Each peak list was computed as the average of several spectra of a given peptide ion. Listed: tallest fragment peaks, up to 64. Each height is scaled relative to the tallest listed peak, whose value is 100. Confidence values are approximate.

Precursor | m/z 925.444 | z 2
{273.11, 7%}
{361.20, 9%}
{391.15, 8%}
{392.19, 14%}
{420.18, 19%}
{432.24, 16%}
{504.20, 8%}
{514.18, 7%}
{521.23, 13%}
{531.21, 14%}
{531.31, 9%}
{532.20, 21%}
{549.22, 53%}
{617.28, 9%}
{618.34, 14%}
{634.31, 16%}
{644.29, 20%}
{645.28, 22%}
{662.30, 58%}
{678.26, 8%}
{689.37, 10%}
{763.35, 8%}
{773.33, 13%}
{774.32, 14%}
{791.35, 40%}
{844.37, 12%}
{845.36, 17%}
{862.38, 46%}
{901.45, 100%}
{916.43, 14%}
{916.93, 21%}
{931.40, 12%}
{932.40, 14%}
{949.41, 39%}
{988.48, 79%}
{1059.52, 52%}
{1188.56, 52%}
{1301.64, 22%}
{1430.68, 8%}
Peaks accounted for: 361.20 (y(3) +DVK), 432.24 (y(4) +A), 531.31 (y(5) +V), 618.34 (y(6) +S), 689.37 (y(7) +A), 901.45 (y(9) +PD), 988.48 (y(10) +S), 1059.52 (y(11) +A), 1188.56 (y(12) +E), 1301.64 (y(13) +I), 1430.68 (y(14) +E), 273.11 (b(3) +GTN), 420.18 (b(4) +F), 549.22 (b(5) +E), 662.30 (b(6) +I), 791.35 (b(7) +E), 862.38 (b(8) +A), 949.41 (b(9) +S), 531.21 (b(5)-H2O), 532.20 (b(5)-NH3), 644.29 (b(6)-H2O), 645.28 (b(6)-NH3), 773.33 (b(7)-H2O), 774.32 (b(7)-NH3), 844.37 (b(8)-H2O), 845.36 (b(8)-NH3), 931.40 (b(9)-H2O), 392.19 (a(4)), 521.23 (a(5)), 634.31 (a(6)), 763.35 (a(7)), 916.43 (precursor-H2O²⁺), 916.93 (precursor-NH3²⁺), 391.15 (int(NFE)), 932.40 (b(9)-H2O iso1)
Shortlist: {"GTNFEIEASPDASVADVK": "99%"}
Modifications: none | Elemental formula: C79H124N20O31 | Theoretical neutral mass: 1848.8741 Da | Residues the ladder does not order: G1-N3, P10-D11, D16-K18

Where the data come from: The sample was obtained from Zea mays. Fragmentation was done with CID.